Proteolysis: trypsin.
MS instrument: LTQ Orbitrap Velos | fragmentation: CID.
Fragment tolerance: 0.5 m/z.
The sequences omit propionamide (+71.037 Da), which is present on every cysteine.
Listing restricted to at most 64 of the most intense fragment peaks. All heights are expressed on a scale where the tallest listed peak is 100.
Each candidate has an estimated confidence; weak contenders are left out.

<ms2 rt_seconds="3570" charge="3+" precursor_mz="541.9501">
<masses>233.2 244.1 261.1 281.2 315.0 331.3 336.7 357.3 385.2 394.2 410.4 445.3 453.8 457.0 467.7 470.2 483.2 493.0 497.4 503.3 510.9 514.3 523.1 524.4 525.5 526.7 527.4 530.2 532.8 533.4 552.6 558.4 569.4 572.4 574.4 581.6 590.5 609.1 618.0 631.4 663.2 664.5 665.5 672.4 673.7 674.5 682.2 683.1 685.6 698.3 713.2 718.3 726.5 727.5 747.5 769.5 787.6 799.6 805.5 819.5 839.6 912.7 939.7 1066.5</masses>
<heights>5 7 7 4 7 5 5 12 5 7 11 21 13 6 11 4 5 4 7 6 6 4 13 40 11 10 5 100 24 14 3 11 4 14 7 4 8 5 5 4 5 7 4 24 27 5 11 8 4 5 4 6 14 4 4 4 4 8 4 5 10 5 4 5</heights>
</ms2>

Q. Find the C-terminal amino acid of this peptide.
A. Residue: lysine (K).

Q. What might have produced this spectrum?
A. IFELAGSSFNINSPK, probability 0.99

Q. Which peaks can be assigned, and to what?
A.
- 233.2: a2
- 244.1: y2
- 261.1: b2
- 331.3: y3
- 410.4: y7^2+
- 445.3: y4
- 453.8: y8^2+
- 467.7: b9-H2O^2+
- 497.4: y9^2+
- 503.3: b4
- 558.4: y5
- 574.4: b5
- 590.5: b11^2+
- 618.0: y12^2+
- 631.4: b6
- 672.4: y6
- 682.2: y13^2+ or b13-H2O^2+
- 718.3: b7
- 805.5: b8
- 819.5: y7
- 1066.5: b10

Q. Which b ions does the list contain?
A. b2, b4, b5, b6, b7, b8, b10 and b11.

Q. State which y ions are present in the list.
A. y2, y3, y4, y5, y6, y7, y8, y9 and y12.

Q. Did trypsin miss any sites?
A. None.